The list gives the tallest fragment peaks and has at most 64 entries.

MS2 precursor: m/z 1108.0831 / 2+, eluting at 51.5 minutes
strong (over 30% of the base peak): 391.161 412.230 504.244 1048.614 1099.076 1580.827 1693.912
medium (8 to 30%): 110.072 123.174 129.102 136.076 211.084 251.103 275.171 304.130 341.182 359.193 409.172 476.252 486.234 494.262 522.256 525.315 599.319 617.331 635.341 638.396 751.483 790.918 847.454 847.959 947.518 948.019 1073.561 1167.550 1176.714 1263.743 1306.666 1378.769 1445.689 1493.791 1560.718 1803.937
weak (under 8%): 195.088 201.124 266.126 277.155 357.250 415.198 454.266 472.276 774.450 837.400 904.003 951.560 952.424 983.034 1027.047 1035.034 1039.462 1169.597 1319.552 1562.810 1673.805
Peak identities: 110.07 -> immonium H, 129.10 -> y1-H2O+, 136.08 -> immonium Y, 195.09 -> internal HG, 201.12 -> y2-NH3+, 251.10 -> b2+, 266.13 -> internal HGA, 275.17 -> y3+, 304.13 -> b3-H2O+, 359.19 -> internal SASI, 391.16 -> b4-H2O+, 409.17 -> b4+, 412.23 -> y4+, 494.26 -> a5+, 504.24 -> b5-H2O+, 522.26 -> b5+, 525.32 -> y5+, 617.33 -> b6-H2O+, 635.34 -> b6+, 638.40 -> y6+, 751.48 -> y7+, 790.92 -> y15++, 837.40 -> b8+, 847.45 -> y16++, 847.96 -> y16++ M+1, 904.00 -> y17++, 947.52 -> y18++, 948.02 -> y18++ M+1, 951.56 -> y9+, 952.42 -> b9+, 983.03 -> y19++, 1035.03 -> b20++, 1039.46 -> b10+, 1048.61 -> y10+, 1099.08 -> precursor-H2O++, 1167.55 -> b11+, 1176.71 -> y11+, 1263.74 -> y12+, 1378.77 -> y13+, 1493.79 -> y14+, 1562.81 -> y15-H2O+, 1580.83 -> y15+, 1693.91 -> y16+, 1803.94 -> b17+
Putative peptide: YSASIISDDSKPAELLLHGAK
Est. probability: 0.99
Modified residues: none; Formula: C98H159N25O33; Theoretical neutral mass: 2214.1532 Da; Precursor mass error: -0.7 ppm; Cleavages seen: 17 of 20; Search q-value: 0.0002; Measured neutral mass: 2214.152 Da

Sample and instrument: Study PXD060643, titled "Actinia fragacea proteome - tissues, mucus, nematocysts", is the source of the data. The sample derives from Actinia fragacea. Sample conditions: extract: SDT buffer protein extract, trypsin digest. Peptides were generated by digestion with trypsin. Mass spectrometer Q Exactive HF, fragmentation HCD.